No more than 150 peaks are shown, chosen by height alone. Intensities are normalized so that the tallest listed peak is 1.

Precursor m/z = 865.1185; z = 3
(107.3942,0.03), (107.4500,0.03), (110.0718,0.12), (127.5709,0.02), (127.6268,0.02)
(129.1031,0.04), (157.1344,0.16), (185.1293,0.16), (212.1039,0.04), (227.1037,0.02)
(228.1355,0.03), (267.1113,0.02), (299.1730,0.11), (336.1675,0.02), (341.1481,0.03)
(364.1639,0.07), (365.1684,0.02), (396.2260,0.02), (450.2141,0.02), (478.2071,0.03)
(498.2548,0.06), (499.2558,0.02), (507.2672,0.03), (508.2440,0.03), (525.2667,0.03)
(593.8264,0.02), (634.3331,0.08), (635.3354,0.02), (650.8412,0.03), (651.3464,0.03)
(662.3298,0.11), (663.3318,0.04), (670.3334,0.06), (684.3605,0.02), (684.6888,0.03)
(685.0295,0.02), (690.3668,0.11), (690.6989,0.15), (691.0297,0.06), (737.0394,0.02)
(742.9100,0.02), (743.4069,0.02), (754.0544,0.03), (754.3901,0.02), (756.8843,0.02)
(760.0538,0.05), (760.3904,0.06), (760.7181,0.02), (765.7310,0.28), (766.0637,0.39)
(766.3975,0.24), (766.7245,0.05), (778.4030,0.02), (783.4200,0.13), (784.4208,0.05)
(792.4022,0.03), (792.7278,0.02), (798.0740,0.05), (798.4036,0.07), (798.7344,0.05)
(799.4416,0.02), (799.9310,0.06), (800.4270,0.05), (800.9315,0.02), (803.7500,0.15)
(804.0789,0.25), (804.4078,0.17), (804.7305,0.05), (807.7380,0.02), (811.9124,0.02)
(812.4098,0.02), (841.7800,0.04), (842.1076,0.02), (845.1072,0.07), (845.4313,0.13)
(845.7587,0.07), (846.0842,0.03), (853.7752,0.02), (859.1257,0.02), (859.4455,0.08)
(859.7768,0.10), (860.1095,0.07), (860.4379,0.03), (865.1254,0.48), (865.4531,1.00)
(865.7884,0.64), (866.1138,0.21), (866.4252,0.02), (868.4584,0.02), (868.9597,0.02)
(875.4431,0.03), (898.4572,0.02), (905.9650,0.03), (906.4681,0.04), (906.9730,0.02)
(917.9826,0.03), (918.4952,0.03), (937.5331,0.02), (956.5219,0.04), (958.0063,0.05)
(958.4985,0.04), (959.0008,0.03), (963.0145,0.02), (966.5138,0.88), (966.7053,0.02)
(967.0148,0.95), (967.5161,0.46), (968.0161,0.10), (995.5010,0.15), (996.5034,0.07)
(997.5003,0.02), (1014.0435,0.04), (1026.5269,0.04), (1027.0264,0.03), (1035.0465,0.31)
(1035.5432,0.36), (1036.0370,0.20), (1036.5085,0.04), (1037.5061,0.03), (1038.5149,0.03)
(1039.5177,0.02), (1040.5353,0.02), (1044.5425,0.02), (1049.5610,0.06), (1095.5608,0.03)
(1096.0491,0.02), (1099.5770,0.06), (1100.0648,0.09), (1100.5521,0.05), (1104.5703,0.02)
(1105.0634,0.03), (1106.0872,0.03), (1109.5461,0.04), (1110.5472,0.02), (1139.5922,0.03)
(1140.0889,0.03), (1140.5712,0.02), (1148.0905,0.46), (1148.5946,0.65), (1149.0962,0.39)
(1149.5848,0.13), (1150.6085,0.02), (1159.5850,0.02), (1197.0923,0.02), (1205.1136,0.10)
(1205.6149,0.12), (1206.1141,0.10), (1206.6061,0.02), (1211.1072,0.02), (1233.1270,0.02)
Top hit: ALNPEHPVLRGTAQNPDIYFQGR
Chance of being right: 99%
Calculated monoisotopic mass: 2592.3197 Da; Bonds covered: 14 of 22; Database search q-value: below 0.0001; Species: Acididesulfobacillus acetoxydans; Observed mass: 2592.334 Da; Residues the ladder does not order: A1-L2, R10-Q14, F20-R23
Fragment ions: 110.0718 is imm. H, 157.1344 is a2, 185.1293 is b2, 212.1039 is int(NP), 227.1037 is int(PE), 228.1355 is int(LN), 267.1113 is int(EH), 299.1730 is b3, 341.1481 is int(NPE), 364.1639 is int(PEH), 365.1684 is int(PEH) iso1, 396.2260 is b4, 478.2071 is int(NPEH), 498.2548 is y8++, 507.2672 is y4, 508.2440 is b5-NH3, 525.2667 is b5, 634.3331 is a6, 635.3354 is a6 iso1, 662.3298 is b6, 663.3318 is b6 iso1, 670.3334 is y5, 742.9100 is b14++, 743.4069 is b14++ iso1, 765.7310 is y20+++, 766.0637 is y20+++ iso1, 766.3975 is y20+++ iso2, 783.4200 is y6, 784.4208 is y6 iso1, 799.9310 is b15++, 800.4270 is b15++ iso1, 800.9315 is b15++ iso2, 803.7500 is y21+++, 804.0789 is y21+++ iso1, 804.4078 is y21+++ iso2, 811.9124 is y14++, 812.4098 is y14++ iso1, 859.1257 is precursor-H2O+++, 859.4455 is precursor-NH3+++, 859.7768 is precursor-NH3+++ iso1, 860.1095 is precursor-NH3+++ iso2, 860.4379 is precursor-NH3+++ iso3, 865.1254 is precursor+++, 865.4531 is precursor+++ iso1, 865.7884 is precursor+++ iso2, 868.4584 is y15++, 868.9597 is y15++ iso1, 898.4572 is y7, 905.9650 is b17++, 906.4681 is b17++ iso1, 906.9730 is b17++ iso2, 917.9826 is y16++, 958.0063 is y17-NH3++, 966.5138 is y17++, 967.0148 is y17++ iso1, 967.5161 is y17++ iso2, 968.0161 is y17++ iso3, 995.5010 is y8, 996.5034 is y8 iso1, 997.5003 is y8 iso2, 1026.5269 is y18-NH3++, 1027.0264 is y18-NH3++ iso1, 1035.0465 is y18++, 1035.5432 is y18++ iso1, 1036.0370 is y18++ iso2, 1099.5770 is y19++, 1109.5461 is y9, 1110.5472 is y9 iso1, 1139.5922 is y20-NH3++, 1140.0889 is y20-NH3++ iso1, 1148.0905 is y20++, 1148.5946 is y20++ iso1, 1149.0962 is y20++ iso2, 1205.1136 is y21++, 1205.6149 is y21++ iso1, 1206.1141 is y21++ iso2, 1206.6061 is y21++ iso3

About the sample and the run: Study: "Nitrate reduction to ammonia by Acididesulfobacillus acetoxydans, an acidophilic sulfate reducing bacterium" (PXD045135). The sample originates from Acididesulfobacillus acetoxydans. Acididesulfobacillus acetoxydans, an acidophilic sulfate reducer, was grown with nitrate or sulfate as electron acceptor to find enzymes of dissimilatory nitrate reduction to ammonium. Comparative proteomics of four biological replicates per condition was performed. Experimental condition: strain: DSM 29876; material: cells; medium: anoxic basal medium with glycerol and yeast extract; time: mid-exponential phase; treatment: sulfate as electron acceptor (20 mM sulfate). Digestion protease: trypsin. MS2 spectra: HCD, acquired on Orbitrap Exploris 480.